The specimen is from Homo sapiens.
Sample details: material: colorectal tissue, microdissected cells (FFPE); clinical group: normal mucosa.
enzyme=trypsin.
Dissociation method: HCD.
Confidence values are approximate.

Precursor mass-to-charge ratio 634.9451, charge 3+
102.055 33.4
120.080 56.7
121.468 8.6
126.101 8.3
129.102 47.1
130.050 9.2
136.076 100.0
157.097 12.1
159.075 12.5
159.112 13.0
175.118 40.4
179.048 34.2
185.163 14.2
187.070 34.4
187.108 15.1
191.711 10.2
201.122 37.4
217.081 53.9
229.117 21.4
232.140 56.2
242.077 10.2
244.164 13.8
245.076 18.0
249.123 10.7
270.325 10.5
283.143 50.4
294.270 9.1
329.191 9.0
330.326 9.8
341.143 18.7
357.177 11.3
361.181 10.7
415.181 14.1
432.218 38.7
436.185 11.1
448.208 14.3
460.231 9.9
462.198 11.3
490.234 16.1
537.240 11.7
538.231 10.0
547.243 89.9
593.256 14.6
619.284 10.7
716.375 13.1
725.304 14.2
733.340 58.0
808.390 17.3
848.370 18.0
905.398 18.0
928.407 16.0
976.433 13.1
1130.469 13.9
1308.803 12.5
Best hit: VGDSVDAEGPAGDSVDAEGR
Conf.: near certain
Modifications: none | Formula: C75H119N23O35 | Cleavages seen: 11 of 19 | Organism: Homo sapiens | Observed mass: 1901.813 Da | Order taken from the database: V1-G2, D3-G9, S14-V15
Interpreted peaks: 102.055: imm(E), 129.102: a2, 157.097: b2, 175.118: y1, 232.140: y2, 341.143: b4-H2O, 361.181: y3, 415.181: internal VDAE, 432.218: y4, 537.240: y11(2+), 547.243: y5, 733.340: y7, 848.370: y8, 905.398: y9, 976.433: y10